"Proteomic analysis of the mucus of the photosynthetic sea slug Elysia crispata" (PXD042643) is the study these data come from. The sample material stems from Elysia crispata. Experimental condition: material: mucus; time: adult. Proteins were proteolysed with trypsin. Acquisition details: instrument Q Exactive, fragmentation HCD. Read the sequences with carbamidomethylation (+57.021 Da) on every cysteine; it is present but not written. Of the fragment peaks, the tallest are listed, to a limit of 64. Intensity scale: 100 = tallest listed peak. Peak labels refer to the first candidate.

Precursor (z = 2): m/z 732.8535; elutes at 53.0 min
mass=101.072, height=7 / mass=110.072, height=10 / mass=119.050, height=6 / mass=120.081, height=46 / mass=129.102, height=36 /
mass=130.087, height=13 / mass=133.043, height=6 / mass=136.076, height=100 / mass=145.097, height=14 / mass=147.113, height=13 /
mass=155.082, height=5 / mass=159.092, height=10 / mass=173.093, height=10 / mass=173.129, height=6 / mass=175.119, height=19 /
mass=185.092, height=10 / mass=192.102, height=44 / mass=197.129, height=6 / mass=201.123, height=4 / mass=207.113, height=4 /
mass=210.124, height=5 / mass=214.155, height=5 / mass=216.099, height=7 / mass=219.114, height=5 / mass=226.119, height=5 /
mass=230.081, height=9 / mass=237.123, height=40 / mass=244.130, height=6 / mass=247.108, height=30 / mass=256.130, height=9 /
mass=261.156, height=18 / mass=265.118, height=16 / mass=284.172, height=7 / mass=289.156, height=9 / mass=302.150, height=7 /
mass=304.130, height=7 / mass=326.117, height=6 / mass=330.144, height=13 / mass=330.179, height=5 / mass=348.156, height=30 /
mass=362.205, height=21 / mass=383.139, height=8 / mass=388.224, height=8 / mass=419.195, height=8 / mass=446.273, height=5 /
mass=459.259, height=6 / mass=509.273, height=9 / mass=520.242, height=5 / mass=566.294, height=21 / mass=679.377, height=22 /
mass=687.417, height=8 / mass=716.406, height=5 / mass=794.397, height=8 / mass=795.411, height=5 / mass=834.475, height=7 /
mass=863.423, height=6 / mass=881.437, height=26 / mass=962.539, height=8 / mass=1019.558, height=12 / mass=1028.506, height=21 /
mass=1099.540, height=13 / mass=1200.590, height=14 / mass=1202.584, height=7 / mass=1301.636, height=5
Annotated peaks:
- 147.113: y1 +K
- 261.156: y2 +N
- 362.205: y3 +T
- 509.273: y4 +F
- 566.294: y5 +G
- 679.377: y6 +L
- 794.397: y7 +D
- 881.437: y8 +S
- 1028.506: y9 +F
- 1099.540: y10 +A
- 1200.590: y11 +T
- 1301.636: y12 +T
- 265.118: b2 +YT
- 129.102: y1-H2O
- 130.087: y1-NH3
- 244.130: y2-NH3
- 863.423: y8-H2O
- 247.108: b2-H2O
- 348.156: b3-H2O
- 419.195: b4-H2O
- 237.123: a2
- 145.097: int(TA-CO)
- 155.082: int(TA-H2O)
- 173.093: int(TA)
- 216.099: int(TN)
- 219.114: int(AF)
- 120.081: immonium F
- 136.076: immonium Y
Peptide call: YTTAFSDLGFTNK
Match confidence: 99%
PTMs: none; Formula: C67H97N15O22; Intensity explained: 65%; Cleavages seen: 12 of 12; Measured neutral mass: 1463.692 Da